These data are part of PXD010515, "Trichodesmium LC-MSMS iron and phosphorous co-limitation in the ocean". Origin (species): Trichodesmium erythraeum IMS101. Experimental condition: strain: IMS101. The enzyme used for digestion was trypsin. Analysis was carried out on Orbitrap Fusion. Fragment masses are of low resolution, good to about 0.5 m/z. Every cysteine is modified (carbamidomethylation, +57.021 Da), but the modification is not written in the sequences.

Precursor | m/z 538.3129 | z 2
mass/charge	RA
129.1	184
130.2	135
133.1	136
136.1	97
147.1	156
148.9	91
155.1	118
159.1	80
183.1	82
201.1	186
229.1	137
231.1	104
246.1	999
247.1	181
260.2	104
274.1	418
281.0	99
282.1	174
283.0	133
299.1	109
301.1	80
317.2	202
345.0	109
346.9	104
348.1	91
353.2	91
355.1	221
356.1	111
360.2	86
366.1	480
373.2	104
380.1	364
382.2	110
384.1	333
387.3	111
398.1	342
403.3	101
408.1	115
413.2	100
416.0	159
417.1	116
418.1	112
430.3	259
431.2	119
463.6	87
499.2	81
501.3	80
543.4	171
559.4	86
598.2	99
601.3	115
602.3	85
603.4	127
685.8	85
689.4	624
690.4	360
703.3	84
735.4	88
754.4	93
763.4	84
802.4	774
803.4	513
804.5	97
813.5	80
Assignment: CLISTALGIK
P(correct): 90%
Also possible: M[Oxidation]VLELSIVR (confidence 5%)
Mods: only the fixed ones; Elemental formula: C47H86N12O14S; Precursor error: +0.5 ppm; Matched intensity: 43%; Backbone bonds with an ion: 7 of 9; Order not shown by the fragments: C1-L2, S4-T5
What each peak is (first sequence):
ion	m/z
y1	147.1
y2	260.2
y3	317.2
y4	430.3
y5	501.3
y7	689.4
y8	802.4
b2	274.1
b3	387.3
y1-H2O	129.1
a1	133.1
a2	246.1
y7 isotope	690.4
y8 isotope	803.4